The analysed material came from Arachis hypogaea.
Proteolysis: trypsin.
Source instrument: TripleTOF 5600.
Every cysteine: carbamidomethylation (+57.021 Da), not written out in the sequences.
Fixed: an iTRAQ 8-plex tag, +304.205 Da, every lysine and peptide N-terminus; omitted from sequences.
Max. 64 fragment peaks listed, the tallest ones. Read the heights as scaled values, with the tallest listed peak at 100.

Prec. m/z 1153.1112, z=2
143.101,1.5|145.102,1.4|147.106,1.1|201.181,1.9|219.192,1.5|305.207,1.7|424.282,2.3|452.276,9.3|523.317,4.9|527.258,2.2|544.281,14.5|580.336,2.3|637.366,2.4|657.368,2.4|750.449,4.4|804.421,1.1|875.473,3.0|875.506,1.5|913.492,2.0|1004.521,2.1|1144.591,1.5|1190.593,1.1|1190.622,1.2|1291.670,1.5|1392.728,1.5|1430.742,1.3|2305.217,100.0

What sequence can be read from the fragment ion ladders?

Neutral mass 2304.208 Da (precursor m/z 1153.1112, 2+).

y fragments, read from the C-terminus, starting with one water and one proton (19.018):
y? 544.281: +525.263 = a stretch of undetermined residues
y? 657.368: +113.087 = L/I
y? 804.421: +147.053 = F
y? 875.473: +71.052 = A
y? 1004.521: +129.048 = E
y? 1190.622: +186.101 = perhaps S + V (order unknown)
y? 1291.670: +101.048 = T
y? 1392.728: +101.058 = T
End of the y ladder to MH+: 912.49 = a stretch of undetermined residues

b ions: N-terminus first, starting mass one proton (1.007):
b1 452.276: +451.269 = F with the terminal +304.21
b2 523.317: +71.041 = A
b3 580.336: +57.019 = G
b4 637.366: +57.030 = G
b5 750.449: +113.083 = L/I
b6 913.492: +163.043 = Y
b? 1430.742: +517.250 = a stretch of undetermined residues

Putting the steps together: FAGGLYTT{186.101}EAFL{525.263}. This is not a full sequence. L is written for L/I.

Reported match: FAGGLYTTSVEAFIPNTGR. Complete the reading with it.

186.101 = SV (calculated 186.100)
525.263 = PNTGR (calculated 525.266)
Its calculated mass is 2304.206 Da, and the precursor gives 2304.208.

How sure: 0.99
Explained peaks:
a1+	424.282
b1+	452.276
b2+	523.317
y5-NH3+	527.258
y5+	544.281
b3+	580.336
b4+	637.366
y6+	657.368
b5+	750.449
y7+	804.421
y8+	875.473
b6+	913.492
y9+	1004.521
precursor-NH3++	1144.591
y11+	1190.622
y12+	1291.670
y13+	1392.728
b11+	1430.742
precursor+	2305.217